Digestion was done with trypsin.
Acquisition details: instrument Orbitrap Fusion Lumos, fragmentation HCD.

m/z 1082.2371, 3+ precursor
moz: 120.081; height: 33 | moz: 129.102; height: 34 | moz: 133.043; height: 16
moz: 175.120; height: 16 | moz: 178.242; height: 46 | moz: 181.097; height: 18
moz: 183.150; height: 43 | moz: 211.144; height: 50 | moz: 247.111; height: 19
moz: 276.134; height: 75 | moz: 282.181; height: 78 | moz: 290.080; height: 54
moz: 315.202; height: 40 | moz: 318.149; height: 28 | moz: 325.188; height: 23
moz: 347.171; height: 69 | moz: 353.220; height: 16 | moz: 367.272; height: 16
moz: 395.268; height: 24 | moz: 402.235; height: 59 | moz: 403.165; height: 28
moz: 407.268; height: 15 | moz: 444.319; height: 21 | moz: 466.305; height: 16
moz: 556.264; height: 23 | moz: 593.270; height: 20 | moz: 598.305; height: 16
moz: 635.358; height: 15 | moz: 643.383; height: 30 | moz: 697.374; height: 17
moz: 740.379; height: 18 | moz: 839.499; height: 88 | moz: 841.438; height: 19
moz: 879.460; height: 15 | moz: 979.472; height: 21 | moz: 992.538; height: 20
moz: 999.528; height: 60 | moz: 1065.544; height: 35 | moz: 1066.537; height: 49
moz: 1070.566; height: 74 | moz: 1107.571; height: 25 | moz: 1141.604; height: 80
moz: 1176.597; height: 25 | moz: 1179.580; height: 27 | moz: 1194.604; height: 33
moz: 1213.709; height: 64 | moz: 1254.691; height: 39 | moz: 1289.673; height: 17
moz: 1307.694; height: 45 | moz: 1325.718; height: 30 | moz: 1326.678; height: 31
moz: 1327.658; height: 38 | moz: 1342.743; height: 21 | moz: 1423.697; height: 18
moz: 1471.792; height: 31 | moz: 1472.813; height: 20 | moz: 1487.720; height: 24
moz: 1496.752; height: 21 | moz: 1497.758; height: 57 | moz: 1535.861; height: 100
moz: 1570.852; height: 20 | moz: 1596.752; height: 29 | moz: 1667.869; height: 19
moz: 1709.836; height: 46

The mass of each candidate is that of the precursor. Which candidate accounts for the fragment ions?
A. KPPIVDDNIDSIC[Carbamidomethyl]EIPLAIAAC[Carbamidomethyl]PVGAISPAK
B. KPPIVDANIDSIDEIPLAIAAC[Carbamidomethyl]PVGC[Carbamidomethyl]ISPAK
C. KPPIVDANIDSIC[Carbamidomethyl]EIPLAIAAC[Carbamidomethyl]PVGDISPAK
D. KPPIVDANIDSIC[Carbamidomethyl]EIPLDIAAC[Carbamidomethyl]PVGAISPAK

A.

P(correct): 0.99
Fragment annotation: y1-H2O (129.10) | Imm-C(cam) (133.04) | int(PLA) (282.18) | y3 (315.20) | int(PVGA) (325.19) | int(IPLA) (395.27) | y4 (402.24) | int(IC[Carbamidomethyl]E) (403.17) | int(PPIV) (407.27) | int(PLAIA) (466.31) | y7 (643.38) | y9 (839.50) | b8 (879.46) | b9 (992.54) | y10 (999.53) | y11 (1070.57) | b10 (1107.57) | y12 (1141.60) | b11-H2O (1176.60) | b11 (1194.60) | y13 (1254.69) | b12-H2O (1289.67) | b12 (1307.69) | y14 (1325.72) | y16 (1535.86) | b14 (1596.75) | b15 (1709.84)
Probable co-eluting peptide: FQAVM[Oxidation]VEEPTVEETIAILK [z=2] - b2 (276.13) | b3 (347.17) | y4 (444.32) | y11 (1213.71) | y12 (1342.74) | y13 (1471.79) | y14 (1570.85)